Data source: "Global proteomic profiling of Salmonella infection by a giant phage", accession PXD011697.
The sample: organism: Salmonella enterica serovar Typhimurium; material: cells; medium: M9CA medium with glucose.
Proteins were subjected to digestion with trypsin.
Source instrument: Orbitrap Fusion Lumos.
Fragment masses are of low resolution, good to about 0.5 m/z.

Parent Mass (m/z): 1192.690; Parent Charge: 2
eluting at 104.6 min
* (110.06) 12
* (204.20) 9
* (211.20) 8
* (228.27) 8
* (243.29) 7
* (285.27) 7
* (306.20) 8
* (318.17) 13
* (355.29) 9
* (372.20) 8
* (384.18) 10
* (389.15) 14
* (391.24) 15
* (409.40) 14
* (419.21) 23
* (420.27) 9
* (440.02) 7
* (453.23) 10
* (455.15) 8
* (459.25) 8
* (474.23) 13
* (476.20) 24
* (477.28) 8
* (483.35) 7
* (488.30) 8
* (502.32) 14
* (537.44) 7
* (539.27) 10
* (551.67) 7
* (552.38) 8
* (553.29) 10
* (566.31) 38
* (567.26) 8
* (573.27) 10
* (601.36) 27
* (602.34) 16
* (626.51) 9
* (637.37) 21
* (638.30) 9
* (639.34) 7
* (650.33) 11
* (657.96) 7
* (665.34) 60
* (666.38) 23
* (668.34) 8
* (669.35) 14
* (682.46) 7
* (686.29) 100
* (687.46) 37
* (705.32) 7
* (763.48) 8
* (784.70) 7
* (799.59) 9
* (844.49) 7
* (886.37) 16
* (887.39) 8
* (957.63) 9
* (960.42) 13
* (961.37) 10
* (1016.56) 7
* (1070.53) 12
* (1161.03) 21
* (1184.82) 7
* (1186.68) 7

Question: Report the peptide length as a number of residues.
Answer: Length: 23 residues.

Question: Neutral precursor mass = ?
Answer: 2383.365 Da, from (m/z − 1.00728) × 2.

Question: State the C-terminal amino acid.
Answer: It is lysine (K).

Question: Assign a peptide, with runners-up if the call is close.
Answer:
#1 LPAHM[Oxidation]VPVVLLQLASLPLSANGK (very high, 99%)

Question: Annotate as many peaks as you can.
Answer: y7+ (686.29), b6+ (665.34), b5+ (566.31), y7+ isotope (687.46), y5+ (476.20), b6+ isotope (666.38), b4+ (419.21), a6+ (637.37), y9+ (886.37), a4+ (391.24), y7-NH3+ (669.35), y4+ (389.15), b9+ (960.42), y3+ (318.17), imm. H (110.06), y11+ (1070.53), b9+ isotope (961.37), b4+ isotope (420.27), y10+ (957.63), y2+ (204.20), b2+ (211.20), y9+ isotope (887.39), y7-H2O+ (668.34), y5-NH3+ (459.25), b5+ isotope (567.26), y5+ isotope (477.28), y4-NH3+ (372.20), b12++ (657.96), b11+ (1186.68), b8-NH3+ (844.49)

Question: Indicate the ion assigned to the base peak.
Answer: m/z 686.29, ion y7+, the last 7 residues (PLSANGK), charge 1+.

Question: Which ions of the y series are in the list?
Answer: y2, y3, y4, y5, y7, y9, y10 and y11.